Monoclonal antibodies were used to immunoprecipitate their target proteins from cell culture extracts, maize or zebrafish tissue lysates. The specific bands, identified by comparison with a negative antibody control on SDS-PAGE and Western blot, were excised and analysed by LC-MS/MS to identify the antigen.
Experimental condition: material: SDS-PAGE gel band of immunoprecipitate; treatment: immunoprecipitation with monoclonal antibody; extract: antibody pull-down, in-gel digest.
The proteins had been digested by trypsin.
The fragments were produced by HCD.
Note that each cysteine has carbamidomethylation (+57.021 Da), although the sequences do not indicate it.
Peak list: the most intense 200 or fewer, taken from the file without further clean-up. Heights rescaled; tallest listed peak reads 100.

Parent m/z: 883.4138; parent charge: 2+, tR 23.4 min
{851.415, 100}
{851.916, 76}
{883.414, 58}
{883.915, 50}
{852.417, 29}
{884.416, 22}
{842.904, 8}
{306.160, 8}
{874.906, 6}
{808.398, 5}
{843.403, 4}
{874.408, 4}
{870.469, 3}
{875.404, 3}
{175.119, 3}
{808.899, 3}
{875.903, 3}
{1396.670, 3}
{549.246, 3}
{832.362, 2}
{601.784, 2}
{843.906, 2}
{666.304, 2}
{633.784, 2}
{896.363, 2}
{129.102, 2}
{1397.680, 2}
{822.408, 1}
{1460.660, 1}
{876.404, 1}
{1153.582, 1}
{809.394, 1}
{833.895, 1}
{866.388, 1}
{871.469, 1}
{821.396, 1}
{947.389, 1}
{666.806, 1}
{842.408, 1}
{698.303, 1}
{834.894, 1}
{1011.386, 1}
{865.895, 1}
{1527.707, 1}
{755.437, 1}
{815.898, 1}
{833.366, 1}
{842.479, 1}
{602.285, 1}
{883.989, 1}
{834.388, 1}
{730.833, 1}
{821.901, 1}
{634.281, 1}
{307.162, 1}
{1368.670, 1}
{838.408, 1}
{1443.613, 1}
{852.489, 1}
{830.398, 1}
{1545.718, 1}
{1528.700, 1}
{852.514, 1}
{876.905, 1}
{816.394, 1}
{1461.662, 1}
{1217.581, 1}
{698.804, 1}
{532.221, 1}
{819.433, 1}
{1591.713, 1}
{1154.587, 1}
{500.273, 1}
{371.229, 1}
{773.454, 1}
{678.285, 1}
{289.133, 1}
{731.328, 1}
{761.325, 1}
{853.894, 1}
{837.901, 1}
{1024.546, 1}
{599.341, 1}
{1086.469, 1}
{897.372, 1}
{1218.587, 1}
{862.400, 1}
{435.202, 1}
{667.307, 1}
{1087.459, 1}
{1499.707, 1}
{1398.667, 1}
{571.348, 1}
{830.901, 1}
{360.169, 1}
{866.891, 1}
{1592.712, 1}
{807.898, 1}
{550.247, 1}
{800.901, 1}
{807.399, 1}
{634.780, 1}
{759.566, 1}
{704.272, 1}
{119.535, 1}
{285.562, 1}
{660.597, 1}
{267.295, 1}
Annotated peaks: y1 +R at 175.119; y2 +M at 306.160; y3 +E at 435.202; y4 +N at 549.246; y5 +E at 678.285; y7 +AM[+15.9949] at 896.363; y8 +D at 1011.386; y10 2+ +VR at 633.784; y11 2+ +E at 698.303; b3 +KIE at 371.229; b4 +E at 500.273; b5 +V at 599.341; b6 +R at 755.437; b7 +D at 870.469; b10 +AM[+15.9949]E at 1217.581; b12 +NE at 1460.660; b12 2+ at 730.833; b13 +M at 1591.713; y2-NH3 at 289.133; y4-NH3 at 532.221; y6-CH4SO at 761.325; y7-CH4SO at 832.362; y8-CH4SO at 947.389; y10-CH4SO 2+ at 601.784; y11-CH4SO 2+ at 666.304; b9-CH4SO at 1024.546; b10-CH4SO at 1153.582; b12-CH4SO at 1396.670; b13-CH4SO at 1527.707; a5 at 571.348; a7 at 842.479; precursor-CH4SO 2+ at 851.415; precursor-H2O 2+ at 874.408; precursor-NH3 2+ at 874.906; precursor 2+ at 883.414; y2 isotope at 307.162; y4 isotope at 550.247; y10-CH4SO 2+ isotope at 602.285; y10 2+ isotope at 634.281; y10 2+ 2nd isotope at 634.780; y11-CH4SO 2+ isotope at 666.806; y11-CH4SO 2+ 2nd isotope at 667.307; y11 2+ isotope at 698.804; y7-CH4SO isotope at 833.366; precursor-CH4SO 2+ isotope at 851.916; precursor-CH4SO 2+ 2nd isotope at 852.417; b7 isotope at 871.469; precursor-NH3 2+ isotope at 875.404; precursor-NH3 2+ 2nd isotope at 875.903; precursor-NH3 2+ 3rd isotope at 876.404; precursor 2+ isotope at 883.915; precursor 2+ 2nd isotope at 884.416; y7 isotope at 897.372; b10-CH4SO isotope at 1154.587; b10 isotope at 1218.587; b12-CH4SO isotope at 1397.680; b12 isotope at 1461.662; b13-CH4SO isotope at 1528.700; b13 isotope at 1592.712
Putative peptide: KIEEVRDAM[+15.9949]ENEMR (strong, 90%)
Chemical formula: C70H120N22O27S2
Theoretical neutral mass: 1764.8135 Da
Precursor mass error: -0.2 ppm
Matched intensity: 90%
Bond coverage: 10 of 13
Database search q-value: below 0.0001
Residues the ladder does not order: K1-E3, A8-M9